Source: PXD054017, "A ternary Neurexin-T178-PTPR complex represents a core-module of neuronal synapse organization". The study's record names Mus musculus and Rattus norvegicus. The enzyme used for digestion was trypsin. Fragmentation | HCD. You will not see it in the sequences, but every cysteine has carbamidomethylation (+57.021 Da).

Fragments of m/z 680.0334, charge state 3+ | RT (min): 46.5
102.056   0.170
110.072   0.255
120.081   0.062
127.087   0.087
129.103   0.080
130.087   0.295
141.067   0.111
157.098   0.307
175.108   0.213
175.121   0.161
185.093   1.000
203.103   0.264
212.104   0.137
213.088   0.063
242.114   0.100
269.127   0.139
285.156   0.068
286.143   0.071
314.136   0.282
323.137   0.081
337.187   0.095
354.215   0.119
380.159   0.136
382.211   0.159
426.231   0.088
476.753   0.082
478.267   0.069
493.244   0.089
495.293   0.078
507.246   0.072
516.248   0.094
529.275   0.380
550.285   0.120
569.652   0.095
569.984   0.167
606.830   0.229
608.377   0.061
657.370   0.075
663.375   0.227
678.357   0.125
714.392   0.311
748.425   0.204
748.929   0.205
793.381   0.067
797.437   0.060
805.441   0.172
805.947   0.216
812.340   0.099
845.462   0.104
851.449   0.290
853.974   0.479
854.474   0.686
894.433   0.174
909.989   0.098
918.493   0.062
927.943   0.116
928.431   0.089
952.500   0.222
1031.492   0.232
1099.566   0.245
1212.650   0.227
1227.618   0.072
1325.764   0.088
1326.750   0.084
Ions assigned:
175.121: y1
529.275: y4
657.370: y5
714.392: y6
851.449: y7
426.231: y7++
952.500: y8
476.753: y8++
1099.566: y9
550.285: y9++
1212.650: y10
606.830: y10++
663.375: y11++
748.425: y13++
805.441: y14++
853.974: y15++
569.652: y15+++
918.493: y16++
203.103: b2
845.462: y15-NH3++
909.989: y16-NH3++
185.093: b2-H2O
314.136: b3-H2O
175.108: a2
212.104: PN internal
269.127: PNG internal
285.156: NGL internal
354.215: KPQ internal
382.211: PNGL internal
495.293: PNGLI internal
608.377: PNGLIL internal
102.056: imm E
110.072: imm H
120.081: imm F
569.984: y15+++ iso1
748.929: y13++ iso1
805.947: y14++ iso1
854.474: y15++ iso1
Possible peptides:
  TTEPNGLILFTHGKPQER | very high
Modified residues: none
Theoretical neutral mass: 2037.0643 Da
Error: +6.9 ppm
Explained intensity: 73%
Observed mass: 2037.078 Da
Stretches of unproven order: G6-L7, P15-E17